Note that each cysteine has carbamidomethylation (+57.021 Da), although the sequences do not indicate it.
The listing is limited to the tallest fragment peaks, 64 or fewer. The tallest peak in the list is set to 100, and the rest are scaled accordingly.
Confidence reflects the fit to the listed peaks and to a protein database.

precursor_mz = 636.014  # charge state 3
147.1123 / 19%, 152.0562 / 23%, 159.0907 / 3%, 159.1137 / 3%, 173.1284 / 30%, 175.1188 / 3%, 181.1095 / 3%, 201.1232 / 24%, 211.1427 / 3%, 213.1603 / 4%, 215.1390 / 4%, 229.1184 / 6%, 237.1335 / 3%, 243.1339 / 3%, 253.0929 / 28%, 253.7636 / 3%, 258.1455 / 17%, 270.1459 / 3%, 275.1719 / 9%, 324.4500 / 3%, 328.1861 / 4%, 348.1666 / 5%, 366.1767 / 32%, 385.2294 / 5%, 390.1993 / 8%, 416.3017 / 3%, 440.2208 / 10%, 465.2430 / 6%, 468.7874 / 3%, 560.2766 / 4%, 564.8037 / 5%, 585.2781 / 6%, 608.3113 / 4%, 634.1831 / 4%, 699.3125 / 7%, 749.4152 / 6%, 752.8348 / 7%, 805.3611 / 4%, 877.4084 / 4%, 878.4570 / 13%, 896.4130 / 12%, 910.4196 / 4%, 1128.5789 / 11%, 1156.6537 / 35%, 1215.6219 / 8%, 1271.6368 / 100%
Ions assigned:
mz,ion
147.1123,y1+
805.3611,y6+
1128.5789,y9+
564.8037,y9++
1215.6219,y10+
608.3113,y10++
253.0929,b2+
366.1767,b3+
465.2430,b4+
258.1455,y2-H2O+
348.1666,b3-H2O+
328.1861,DIV internal
Leading candidate: HDIVIISPILERDEEK
Assignment confidence: fairly confident
Mods: none
Formula: C84H140N22O28
Calculated mass: 1905.0207 Da
Matched intensity: 28%
Backbone bonds with an ion: 7 of 15
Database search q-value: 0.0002
Protein match: Beta-ureidopropionase (upb-1, Q19437)
Protein positions: 160-175
Protein's organism: Caenorhabditis elegans

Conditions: Sample organism: Caenorhabditis elegans. RNA pulldown study to find proteins that read 5-methylcytosine (m5C) and its oxidised derivatives (hm5C, hm5Cm, f5C) in C. elegans. Biotinylated RNA baits carrying modified cytosines in single-strand, double-strand and loop contexts were incubated with whole-worm lysates from gravid adults, with beads-only and unmodified-C baits as controls, in biological triplicate. The protease used was trypsin. Instrument = Q Exactive. Processing: isotope clusters collapsed and converted to charge 1; other peaks left as measured.